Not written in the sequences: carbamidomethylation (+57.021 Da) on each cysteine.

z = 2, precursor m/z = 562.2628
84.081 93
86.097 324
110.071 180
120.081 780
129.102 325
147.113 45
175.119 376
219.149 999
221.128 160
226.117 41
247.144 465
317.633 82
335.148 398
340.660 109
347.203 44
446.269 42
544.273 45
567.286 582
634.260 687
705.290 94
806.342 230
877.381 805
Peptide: FVATAPSDCR, very strong
Chemical formula: C47H74N14O16S; Monoisotopic mass: 1122.5128 Da; Mass error: -1.6 ppm; Protein: DNA topology modulation kinase FlaR (PP_2995, Q88IK4); Order not fixed by the main ion series: F1-V2, P6-D8
Ions assigned: 120.081 imm F, 175.119 y(1), 219.149 a(2), 247.144 b(2), 317.633 y(5)^2, 335.148 y(2), 634.260 y(5), 705.290 y(6), 806.342 y(7), 877.381 y(8)

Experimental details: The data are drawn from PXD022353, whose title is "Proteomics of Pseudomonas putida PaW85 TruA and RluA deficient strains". The sample is from Pseudomonas putida KT2440. Sample conditions: strain: PaW85 (KT2440 isogenic); material: whole cells; genotype: rluA deletion; medium: M9 glucose + casamino acids; time: mid-log phase. Digestion protease: trypsin. Acquired on LTQ Orbitrap XL.